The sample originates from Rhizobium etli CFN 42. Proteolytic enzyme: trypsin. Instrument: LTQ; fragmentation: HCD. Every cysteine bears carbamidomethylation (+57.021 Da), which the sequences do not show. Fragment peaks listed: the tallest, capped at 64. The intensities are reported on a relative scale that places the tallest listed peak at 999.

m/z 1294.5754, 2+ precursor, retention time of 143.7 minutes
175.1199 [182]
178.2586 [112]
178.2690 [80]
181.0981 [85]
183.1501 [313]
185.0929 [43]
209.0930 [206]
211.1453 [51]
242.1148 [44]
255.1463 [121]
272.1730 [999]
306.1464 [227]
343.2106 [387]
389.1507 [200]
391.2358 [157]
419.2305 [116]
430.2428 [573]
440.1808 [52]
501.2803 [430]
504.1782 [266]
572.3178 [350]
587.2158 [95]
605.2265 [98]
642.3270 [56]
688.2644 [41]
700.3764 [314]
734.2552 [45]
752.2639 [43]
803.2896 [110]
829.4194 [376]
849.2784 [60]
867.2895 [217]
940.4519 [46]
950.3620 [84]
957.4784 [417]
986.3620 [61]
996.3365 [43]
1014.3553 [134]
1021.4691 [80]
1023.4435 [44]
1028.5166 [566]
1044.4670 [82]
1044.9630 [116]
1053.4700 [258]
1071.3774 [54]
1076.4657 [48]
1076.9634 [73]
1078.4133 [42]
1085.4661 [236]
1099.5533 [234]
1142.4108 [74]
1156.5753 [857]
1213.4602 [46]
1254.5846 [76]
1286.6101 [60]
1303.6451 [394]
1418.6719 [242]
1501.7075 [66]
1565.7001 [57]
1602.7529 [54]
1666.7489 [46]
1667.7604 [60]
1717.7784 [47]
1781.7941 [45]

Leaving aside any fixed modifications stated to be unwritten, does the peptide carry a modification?
Yes, modified as follows: cyclisation to pyroglutamate on the N-terminus, oxidation on M8 and oxidation on M11.

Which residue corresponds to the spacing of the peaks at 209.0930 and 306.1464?
Between the peaks lies a gap of 97.0534, matching proline (P), for which the residue mass is 97.0528.

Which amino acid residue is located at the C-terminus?
R = arginine.

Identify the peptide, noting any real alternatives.
- [Gln->pyro-Glu]-QPPLPSGM[Oxidation]DTM[Oxidation]DFGAAQEQAASAPR | 99%

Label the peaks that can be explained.
272.1730: y2; 1156.5753: y12; 430.2428: y4; 1028.5166: y10; 501.2803: y5; 957.4784: y9; 1303.6451: y13; 343.2106: y3; 829.4194: y8; 572.3178: y6; 700.3764: y7; 183.1501: internal-PL-CO; 504.1782: internal-PSGM[Oxidation]D; 1053.4700: y21-CH4SO^2+; 1418.6719: y14; 1085.4661: y21^2+; 1099.5533: y11; 306.1464: b3; 209.0930: b2; 389.1507: internal-PSGM[Oxidation]; 175.1199: y1; 391.2358: a4; 255.1463: y2-NH3; 419.2305: b4; 605.2265: internal-PSGM[Oxidation]DT; 181.0981: a2; 1076.9634: y21-NH3^2+; 1501.7075: y15-CH4SO; 1286.6101: y13-NH3; 1667.7604: y16 isotope; 1565.7001: y15; 642.3270: b7-H2O; 1602.7529: y16-CH4SO; 211.1453: internal-PL; 1076.4657: y21-H2O^2+; 1717.7784: y17-CH4SO; 940.4519: y9-NH3; 1666.7489: y16; 1781.7941: y17; 242.1148: internal-PSG; 1023.4435: b10; 185.0929: internal-PS

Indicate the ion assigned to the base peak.
m/z 272.1730 is assigned as y2, that is, the last 2 residues (PR), charge 1+.